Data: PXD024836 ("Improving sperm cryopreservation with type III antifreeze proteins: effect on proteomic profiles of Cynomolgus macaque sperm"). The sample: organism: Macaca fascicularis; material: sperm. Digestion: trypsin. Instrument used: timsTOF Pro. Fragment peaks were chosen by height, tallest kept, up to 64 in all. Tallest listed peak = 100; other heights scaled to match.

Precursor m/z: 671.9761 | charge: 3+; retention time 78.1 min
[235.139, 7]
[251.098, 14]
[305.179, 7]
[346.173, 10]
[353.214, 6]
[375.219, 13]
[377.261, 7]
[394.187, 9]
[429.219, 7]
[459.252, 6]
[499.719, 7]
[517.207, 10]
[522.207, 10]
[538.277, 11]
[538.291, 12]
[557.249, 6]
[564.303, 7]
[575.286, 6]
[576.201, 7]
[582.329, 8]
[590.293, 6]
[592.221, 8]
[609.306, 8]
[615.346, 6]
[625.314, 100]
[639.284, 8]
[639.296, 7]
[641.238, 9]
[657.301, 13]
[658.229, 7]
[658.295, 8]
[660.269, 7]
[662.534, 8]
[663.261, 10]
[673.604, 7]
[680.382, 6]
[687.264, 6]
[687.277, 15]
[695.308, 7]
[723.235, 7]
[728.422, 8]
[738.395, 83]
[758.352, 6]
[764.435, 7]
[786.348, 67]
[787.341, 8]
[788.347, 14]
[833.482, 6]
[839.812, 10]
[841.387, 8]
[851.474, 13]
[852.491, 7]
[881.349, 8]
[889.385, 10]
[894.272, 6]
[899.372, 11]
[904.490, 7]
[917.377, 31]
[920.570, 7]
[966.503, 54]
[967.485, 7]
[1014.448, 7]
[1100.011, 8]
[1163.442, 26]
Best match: VPETTEEMMDLISYVEK, firm
Modified residues: none | Elemental formula: C87H140N18O32S2 | Mass error: -12.8 ppm | Intensity explained: 57% | Bond coverage: 9 of 16 | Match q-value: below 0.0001 | Neutral mass: 2012.906 Da | Residues whose order the peaks leave open: V1-E6, V15-K17
Peak assignments:
[235.139, 7] = ?
[251.098, 14] = int. SY
[305.179, 7] = ?
[346.173, 10] = ?
[353.214, 6] = ?
[375.219, 13] = y3
[377.261, 7] = ?
[394.187, 9] = ?
[429.219, 7] = ?
[459.252, 6] = ?
[499.719, 7] = ?
[517.207, 10] = ?
[522.207, 10] = ?
[538.277, 11] = ?
[538.291, 12] = y4
[557.249, 6] = ?
[564.303, 7] = ?
[575.286, 6] = ?
[576.201, 7] = ?
[582.329, 8] = ?
[590.293, 6] = ?
[592.221, 8] = ?
[609.306, 8] = ?
[615.346, 6] = ?
[625.314, 100] = y5
[639.284, 8] = ?
[639.296, 7] = b6-H2O
[641.238, 9] = ?
[657.301, 13] = b6
[658.229, 7] = ?
[658.295, 8] = ?
[660.269, 7] = ?
[662.534, 8] = ?
[663.261, 10] = ?
[673.604, 7] = ?
[680.382, 6] = ?
[687.264, 6] = ?
[687.277, 15] = int. PETTEE
[695.308, 7] = ?
[723.235, 7] = ?
[728.422, 8] = ?
[738.395, 83] = y6
[758.352, 6] = a7
[764.435, 7] = ?
[786.348, 67] = b7
[787.341, 8] = ?
[788.347, 14] = ?
[833.482, 6] = y7-H2O
[839.812, 10] = ?
[841.387, 8] = ?
[851.474, 13] = y7
[852.491, 7] = ?
[881.349, 8] = ?
[889.385, 10] = a8
[894.272, 6] = ?
[899.372, 11] = b8-H2O
[904.490, 7] = ?
[917.377, 31] = b8
[920.570, 7] = ?
[966.503, 54] = y8
[967.485, 7] = ?
[1014.448, 7] = ?
[1100.011, 8] = ?
[1163.442, 26] = b10